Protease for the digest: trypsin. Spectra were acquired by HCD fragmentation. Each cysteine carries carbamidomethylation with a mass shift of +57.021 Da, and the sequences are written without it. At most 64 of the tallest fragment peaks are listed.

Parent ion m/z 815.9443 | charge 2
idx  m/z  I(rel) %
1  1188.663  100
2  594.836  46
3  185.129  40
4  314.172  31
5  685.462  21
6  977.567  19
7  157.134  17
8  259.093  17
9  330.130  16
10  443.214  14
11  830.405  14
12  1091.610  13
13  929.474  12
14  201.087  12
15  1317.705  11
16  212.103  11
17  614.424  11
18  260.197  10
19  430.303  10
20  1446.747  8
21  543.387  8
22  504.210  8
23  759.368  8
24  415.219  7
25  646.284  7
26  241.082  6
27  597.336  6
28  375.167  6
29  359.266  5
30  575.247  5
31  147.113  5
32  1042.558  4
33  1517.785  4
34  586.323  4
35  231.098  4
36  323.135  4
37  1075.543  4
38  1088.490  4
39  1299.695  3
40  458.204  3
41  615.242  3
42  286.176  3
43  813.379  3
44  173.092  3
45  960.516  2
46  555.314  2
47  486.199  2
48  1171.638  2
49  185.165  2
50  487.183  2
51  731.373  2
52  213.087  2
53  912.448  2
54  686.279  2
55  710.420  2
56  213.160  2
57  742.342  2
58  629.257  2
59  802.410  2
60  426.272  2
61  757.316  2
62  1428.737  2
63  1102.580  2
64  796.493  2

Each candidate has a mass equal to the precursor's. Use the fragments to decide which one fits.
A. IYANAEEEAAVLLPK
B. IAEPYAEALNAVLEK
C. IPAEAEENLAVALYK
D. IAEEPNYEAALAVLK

Chosen: D (IAEEPNYEAALAVLK). Compare the matched b and y ions: 2 for A, 6 for B, 2 for C and 18 for D.

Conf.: strong, 90%
Peak identities: 147.113 y1, 157.134 a2, 173.092 int(AE-CO), 185.129 b2, 185.165 int(VL-CO), 201.087 int(AE), 212.103 int(PN), 213.160 int(VL), 231.098 int(EE-CO), 241.082 int(EE-H2O), 259.093 int(EE), 260.197 y2, 286.176 a3, 314.172 b3, 330.130 int(AEE), 359.266 y3, 375.167 int(PNY), 415.219 a4, 430.303 y4, 443.214 b4, 504.210 int(EPNY), 543.387 y5, 575.247 int(PNYEA), 586.323 y11-NH3 2+, 594.836 y11 2+, 614.424 y6, 646.284 int(PNYEAA), 685.462 y7, 796.493 y8-H2O, 977.567 y9, 1088.490 b10, 1091.610 y10, 1171.638 y11-NH3, 1188.663 y11, 1299.695 y12-H2O, 1317.705 y12, 1428.737 y13-H2O, 1446.747 y13, 1517.785 y14